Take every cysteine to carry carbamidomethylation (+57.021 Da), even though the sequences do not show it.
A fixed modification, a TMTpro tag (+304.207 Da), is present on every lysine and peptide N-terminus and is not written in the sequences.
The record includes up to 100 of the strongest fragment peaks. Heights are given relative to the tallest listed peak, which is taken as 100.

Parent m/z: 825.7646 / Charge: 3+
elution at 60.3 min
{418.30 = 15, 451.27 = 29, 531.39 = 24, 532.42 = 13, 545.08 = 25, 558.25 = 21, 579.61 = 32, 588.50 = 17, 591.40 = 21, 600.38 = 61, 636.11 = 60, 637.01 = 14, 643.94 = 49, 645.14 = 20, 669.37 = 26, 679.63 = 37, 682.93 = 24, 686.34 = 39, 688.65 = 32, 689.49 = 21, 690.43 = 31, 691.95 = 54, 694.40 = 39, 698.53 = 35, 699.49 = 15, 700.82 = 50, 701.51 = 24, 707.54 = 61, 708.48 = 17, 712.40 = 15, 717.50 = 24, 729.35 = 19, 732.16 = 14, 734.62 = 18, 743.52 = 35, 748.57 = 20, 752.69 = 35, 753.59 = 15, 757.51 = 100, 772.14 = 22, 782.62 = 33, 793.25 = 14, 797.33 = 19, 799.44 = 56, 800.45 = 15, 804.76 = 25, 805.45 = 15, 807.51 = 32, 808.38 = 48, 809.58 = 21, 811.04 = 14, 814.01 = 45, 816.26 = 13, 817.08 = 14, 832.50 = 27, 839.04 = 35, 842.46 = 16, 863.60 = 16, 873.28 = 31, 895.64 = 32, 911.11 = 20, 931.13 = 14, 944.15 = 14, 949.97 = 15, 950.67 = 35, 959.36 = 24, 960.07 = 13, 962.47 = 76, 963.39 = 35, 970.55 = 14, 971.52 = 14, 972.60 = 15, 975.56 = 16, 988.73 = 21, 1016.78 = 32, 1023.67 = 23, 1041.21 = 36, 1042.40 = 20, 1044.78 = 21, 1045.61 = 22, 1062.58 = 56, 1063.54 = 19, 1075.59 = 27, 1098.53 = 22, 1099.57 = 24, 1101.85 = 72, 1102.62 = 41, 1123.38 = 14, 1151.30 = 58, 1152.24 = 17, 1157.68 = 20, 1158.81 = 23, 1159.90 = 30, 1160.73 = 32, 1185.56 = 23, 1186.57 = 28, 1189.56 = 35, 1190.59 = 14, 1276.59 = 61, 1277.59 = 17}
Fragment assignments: b1 (418.30), b2 (531.39), y5 (558.25), b8++ or b3-H2O (600.38), b9++ (643.94), y6 (686.34), b10++ (700.82), y12++ (707.54), b4 (717.50), b11-H2O++ (748.57), b11++ (757.51), y13++ (772.14), y7 (799.44), y7 isotope (800.45), b5 (832.50), b12++ (839.04), b13++ (895.64), y8 (962.47), y8 isotope (963.39), b15++ (1016.78), b7 (1062.58), b7 isotope (1063.54), y9 (1075.59), b18++ (1151.30), y10 (1189.56), y10 isotope (1190.59), y11 (1276.59), y11 isotope (1277.59)
Possible peptides:
  LISVDTEHSNIYLQNGPDR 0.99
PTMs: only the fixed ones; Calculated mass: 2474.2726 Da; Precursor mass error: -0.3 ppm; Share of listed intensity explained: 38%; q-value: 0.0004; Source protein: Ceruloplasmin (CP, P00450); Residues: 44-62; Protein's organism: Homo sapiens; Neutral mass: 2474.272 Da

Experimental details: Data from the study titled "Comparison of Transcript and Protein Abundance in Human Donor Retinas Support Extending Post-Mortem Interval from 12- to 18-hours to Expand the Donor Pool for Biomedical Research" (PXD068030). The material is from Homo sapiens. Conditions of this sample: material: retina (macular punch inferior to fovea); mixed in multiplex: post-mortem interval 12 h and 18 h, 7 donors; fraction: high pH fraction 26% acetonitrile. Digestion of the proteins employed trypsin. Data were collected with CID fragmentation on Orbitrap Eclipse. Fragments were measured at unit resolution, so match them within 0.5 m/z.